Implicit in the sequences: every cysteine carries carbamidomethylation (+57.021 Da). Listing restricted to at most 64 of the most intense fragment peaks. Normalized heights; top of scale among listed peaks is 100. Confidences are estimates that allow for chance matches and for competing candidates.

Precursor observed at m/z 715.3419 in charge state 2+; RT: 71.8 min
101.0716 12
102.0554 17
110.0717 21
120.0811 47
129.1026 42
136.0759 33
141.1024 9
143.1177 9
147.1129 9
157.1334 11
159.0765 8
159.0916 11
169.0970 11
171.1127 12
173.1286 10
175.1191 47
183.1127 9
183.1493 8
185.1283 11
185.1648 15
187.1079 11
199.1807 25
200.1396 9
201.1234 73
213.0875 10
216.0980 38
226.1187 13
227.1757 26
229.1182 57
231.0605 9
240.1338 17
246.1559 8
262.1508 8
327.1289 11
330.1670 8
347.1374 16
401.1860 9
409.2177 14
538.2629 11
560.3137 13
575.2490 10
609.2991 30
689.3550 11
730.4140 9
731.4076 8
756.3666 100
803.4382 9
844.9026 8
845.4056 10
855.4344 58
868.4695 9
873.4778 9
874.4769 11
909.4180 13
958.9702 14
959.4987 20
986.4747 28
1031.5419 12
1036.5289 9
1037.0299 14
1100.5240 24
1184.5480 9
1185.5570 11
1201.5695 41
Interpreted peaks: [(102.06, "imm(E)"), (120.08, "imm(F)"), (175.12, "y1"), (201.12, "a2"), (216.10, "int(TN)"), (229.12, "b2"), (262.15, "y2"), (330.17, "b3"), (347.14, "int(TNM)"), (409.22, "y3"), (538.26, "y4"), (575.25, "b5"), (609.30, "y5"), (756.37, "y6"), (855.43, "y7"), (986.47, "y8"), (1100.52, "y9"), (1184.55, "y10-NH3"), (1185.56, "y10-NH3 13C"), (1201.57, "y10")]
Peptide: VETNMVFAEFSR
Assignment confidence: confident, 99%
Modified residues: none | Theoretical neutral mass: 1428.6708 Da | Cleavages seen: 10 of 11 | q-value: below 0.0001 | Observed mass: 1428.669 Da | Order not shown by the fragments: V1-E2

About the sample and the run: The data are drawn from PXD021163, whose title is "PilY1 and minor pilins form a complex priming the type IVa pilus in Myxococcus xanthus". The specimen is from Myxococcus xanthus DK 1622. The sample: strain: DK1622 derivative. Proteins were proteolysed with trypsin. Analysis was carried out on Q Exactive.